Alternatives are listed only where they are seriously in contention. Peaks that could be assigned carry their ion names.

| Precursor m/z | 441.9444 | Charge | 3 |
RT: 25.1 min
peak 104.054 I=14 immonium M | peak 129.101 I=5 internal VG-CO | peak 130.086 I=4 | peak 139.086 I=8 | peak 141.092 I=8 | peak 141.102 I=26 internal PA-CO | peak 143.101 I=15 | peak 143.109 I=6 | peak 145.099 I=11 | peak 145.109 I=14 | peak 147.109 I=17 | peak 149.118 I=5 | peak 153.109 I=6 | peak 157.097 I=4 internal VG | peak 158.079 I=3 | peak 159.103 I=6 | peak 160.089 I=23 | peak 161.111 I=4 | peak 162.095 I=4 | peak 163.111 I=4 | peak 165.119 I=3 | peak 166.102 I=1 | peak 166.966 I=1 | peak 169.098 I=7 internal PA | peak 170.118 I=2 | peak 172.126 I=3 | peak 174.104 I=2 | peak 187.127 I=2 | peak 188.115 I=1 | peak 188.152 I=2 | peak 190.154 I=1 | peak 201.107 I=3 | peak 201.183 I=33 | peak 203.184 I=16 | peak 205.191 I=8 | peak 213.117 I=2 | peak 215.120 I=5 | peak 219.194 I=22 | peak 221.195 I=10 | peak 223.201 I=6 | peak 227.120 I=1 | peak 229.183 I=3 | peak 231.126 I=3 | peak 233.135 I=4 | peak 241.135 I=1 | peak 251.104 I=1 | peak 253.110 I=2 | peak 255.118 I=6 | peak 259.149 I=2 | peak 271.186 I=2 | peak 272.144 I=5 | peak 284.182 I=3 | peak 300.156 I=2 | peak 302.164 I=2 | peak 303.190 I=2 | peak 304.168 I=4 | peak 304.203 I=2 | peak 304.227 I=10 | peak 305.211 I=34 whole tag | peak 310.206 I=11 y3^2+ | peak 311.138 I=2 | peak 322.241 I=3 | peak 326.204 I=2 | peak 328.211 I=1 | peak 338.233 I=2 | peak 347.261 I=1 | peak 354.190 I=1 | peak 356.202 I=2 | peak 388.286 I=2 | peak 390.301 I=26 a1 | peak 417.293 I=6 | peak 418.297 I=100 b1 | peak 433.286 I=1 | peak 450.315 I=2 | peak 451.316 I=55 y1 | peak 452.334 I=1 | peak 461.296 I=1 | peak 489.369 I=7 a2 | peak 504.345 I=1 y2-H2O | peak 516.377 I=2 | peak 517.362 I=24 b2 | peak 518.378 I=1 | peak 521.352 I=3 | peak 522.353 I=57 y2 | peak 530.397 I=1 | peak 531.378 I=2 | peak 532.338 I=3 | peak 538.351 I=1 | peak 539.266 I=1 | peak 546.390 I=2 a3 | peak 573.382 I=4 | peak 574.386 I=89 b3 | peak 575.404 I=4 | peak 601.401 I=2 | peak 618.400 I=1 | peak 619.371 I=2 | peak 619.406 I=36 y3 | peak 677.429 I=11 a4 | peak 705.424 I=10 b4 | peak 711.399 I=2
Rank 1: (+304.21)-LVGMPAK(+304.21) (near certain)
Modifications: an iTRAQ 8-plex tag on the N-terminus and an iTRAQ 8-plex tag on K7 | Chemical formula: C46[13C]14H106N14[15N]2O14S | Theoretical neutral mass: 1322.8206 Da | Error: -6.9 ppm | Cleavages seen: 6 of 6 | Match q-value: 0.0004 | From protein: Stress-70 protein, mitochondrial (Hspa9, P38647) | Protein positions: 100-106 | Observed mass: 1322.811 Da

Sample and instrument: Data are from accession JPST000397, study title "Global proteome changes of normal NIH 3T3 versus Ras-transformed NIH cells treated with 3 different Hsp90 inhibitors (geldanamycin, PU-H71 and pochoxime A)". This one is from Mus musculus. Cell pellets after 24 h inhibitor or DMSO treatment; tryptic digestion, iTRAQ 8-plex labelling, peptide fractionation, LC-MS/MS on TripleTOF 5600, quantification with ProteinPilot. Conditions of this sample: material: cultured fibroblast cells; time: 24 h treatment; medium: DMEM with 10% fetal bovine serum; mixed in run: normal NIH-3T3 and Ras-transformed NIH-3T3 cells treated with vehicle (DMSO), geldanamycin, PU-H71 or pochoxime A. The digesting enzyme was trypsin. The measurements were made on TripleTOF 5600.